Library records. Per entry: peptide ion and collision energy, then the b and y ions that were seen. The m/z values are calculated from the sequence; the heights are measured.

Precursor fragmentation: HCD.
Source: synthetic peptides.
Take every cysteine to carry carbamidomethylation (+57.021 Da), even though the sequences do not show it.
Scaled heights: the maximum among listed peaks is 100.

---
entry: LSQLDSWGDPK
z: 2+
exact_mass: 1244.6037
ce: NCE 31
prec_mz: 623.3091
mass_to_charge: [147.113, 201.123, 244.166, 329.182, 359.193, 416.214, 442.266, 602.293, 689.325, 804.352, 917.436, 1045.495, 1132.527]
height: [22, 26, 100, 16, 4, 23, 4, 11, 15, 36, 32, 9, 16]
label: ["y1", "b2", "y2", "b3", "y3", "y4", "b4", "y5", "y6", "y7", "y8", "y9", "y10"]

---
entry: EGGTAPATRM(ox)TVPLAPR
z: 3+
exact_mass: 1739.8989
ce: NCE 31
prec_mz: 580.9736
mass_to_charge: [175.119, 187.071, 244.093, 272.172, 277.176, 343.209, 345.140, 416.178, 456.293, 528.803, 545.253, 553.346, 579.327, 614.845, 652.414, 663.372, 698.890, 749.414, 753.462, 777.925, 806.435]
height: [1, 2, 1, 2, 12, 3, 2, 1, 3, 1, 1, 67, 3, 7, 2, 100, 19, 4, 1, 9, 7]
label: ["y1", "b2", "b3", "y2", "y5^2+", "y3", "b4", "b5", "y4", "y9^2+", "b11^2+", "y5", "y10^2+", "y11^2+", "y6", "y12^2+", "y13^2+", "y14^2+", "y7", "y15^2+", "y16^2+"]

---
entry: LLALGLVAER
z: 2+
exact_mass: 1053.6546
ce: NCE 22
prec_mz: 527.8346
mass_to_charge: [175.119, 227.175, 298.213, 304.162, 322.690, 375.199, 379.232, 411.297, 414.751, 468.318, 471.293, 474.267, 581.402, 587.351, 644.373, 680.471, 751.508, 757.457, 828.494, 880.550, 941.578]
height: [2, 69, 57, 5, 1, 15, 2, 21, 11, 10, 6, 21, 9, 14, 89, 5, 2, 34, 100, 1, 6]
label: ["y1", "b2", "b3", "y2", "y6^2+", "y3", "y7^2+", "b4", "y8^2+", "b5", "y9^2+", "y4", "b6", "y5", "y6", "b7", "b8", "y7", "y8", "b9", "y9"]

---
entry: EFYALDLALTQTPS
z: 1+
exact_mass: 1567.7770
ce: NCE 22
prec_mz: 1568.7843
mass_to_charge: [203.103, 511.219, 533.257, 624.303, 646.341, 717.378, 739.330, 830.462, 852.414, 923.451, 945.489, 1036.535, 1058.573, 1137.583, 1265.641, 1366.689, 1463.742]
height: [1, 2, 1, 3, 5, 5, 8, 3, 18, 65, 1, 62, 1, 46, 17, 100, 1]
label: ["y2", "b4", "y5", "b5", "y6", "y7", "b6", "y8", "b7", "b8", "y9", "b9", "y10", "b10", "b11", "b12", "b13"]